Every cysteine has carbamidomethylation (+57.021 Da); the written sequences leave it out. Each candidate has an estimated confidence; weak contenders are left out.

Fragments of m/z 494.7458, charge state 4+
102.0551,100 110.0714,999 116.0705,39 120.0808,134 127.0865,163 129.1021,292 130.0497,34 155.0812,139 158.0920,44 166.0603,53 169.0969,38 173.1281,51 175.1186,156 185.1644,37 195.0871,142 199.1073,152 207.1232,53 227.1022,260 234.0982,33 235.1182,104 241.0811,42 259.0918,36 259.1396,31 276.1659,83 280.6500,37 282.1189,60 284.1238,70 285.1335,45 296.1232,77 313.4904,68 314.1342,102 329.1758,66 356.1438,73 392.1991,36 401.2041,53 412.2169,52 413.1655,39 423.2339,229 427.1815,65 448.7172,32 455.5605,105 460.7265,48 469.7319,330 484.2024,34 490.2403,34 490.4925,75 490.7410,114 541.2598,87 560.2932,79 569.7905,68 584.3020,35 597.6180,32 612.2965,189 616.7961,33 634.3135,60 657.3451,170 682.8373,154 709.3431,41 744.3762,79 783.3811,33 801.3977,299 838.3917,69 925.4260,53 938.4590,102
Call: KGPEEAPESIHGSPHFTR - secure
Modified residues: none
Chemical formula: C86H130N26O28
Theoretical neutral mass: 1974.9548 Da
Mass error: -0.4 ppm
Backbone bonds with an ion: 15 of 17
Precursor neutral mass: 1974.954 Da
Stretches of unproven order: K1-G2, P3-E4
Explained peaks: {"175.12": "y(1)", "276.17": "y(2)", "423.23": "y(3)", "560.29": "y(4)", "280.65": "y(4)++", "657.35": "y(5)", "329.18": "y(5)++", "744.38": "y(6)", "801.40": "y(7)", "401.20": "y(7)++", "938.46": "y(8)", "469.73": "y(8)++", "313.49": "y(8)+++", "569.79": "y(10)++", "634.31": "y(11)++", "682.84": "y(12)++", "455.56": "y(12)+++", "597.62": "y(16)+++", "412.22": "b(4)", "541.26": "b(5)", "612.30": "b(6)", "709.34": "b(7)", "838.39": "b(8)", "925.43": "b(9)", "616.80": "b(12)++", "158.09": "y(1)-NH3", "259.14": "y(2)-NH3", "783.38": "y(7)-H2O", "392.20": "y(7)-H2O++", "460.73": "y(8)-H2O++", "169.10": "b(2)-NH3", "584.30": "a(6)", "490.24": "p-H2O++++", "490.49": "p-NH3++++", "127.09": "int. GP-CO", "155.08": "int. GP", "195.09": "int. HG", "199.11": "int. PE-CO", "207.12": "int. PH-CO", "227.10": "int. PE", "235.12": "int. PH", "241.08": "int. EE-H2O", "259.09": "int. EE", "282.12": "int. HGS", "284.12": "int. GPE", "285.13": "int. HF", "296.12": "int. PES-H2O", "314.13": "int. PES", "356.14": "int. PEE", "413.17": "int. GPEE", "427.18": "int. PEEA", "102.06": "imm. E", "110.07": "imm. H", "120.08": "imm. F", "490.74": "p-NH3++++ isotope"}

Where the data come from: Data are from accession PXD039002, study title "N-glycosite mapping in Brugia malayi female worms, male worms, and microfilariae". Sample from Brugia malayi. Conditions of this sample: material: whole worms; time: adult male; treatment: PNGase F deglycosylation in 18O water; extract: total tryptic peptides (no enrichment). For digestion, trypsin was used. Mass spectrometer used: Q Exactive.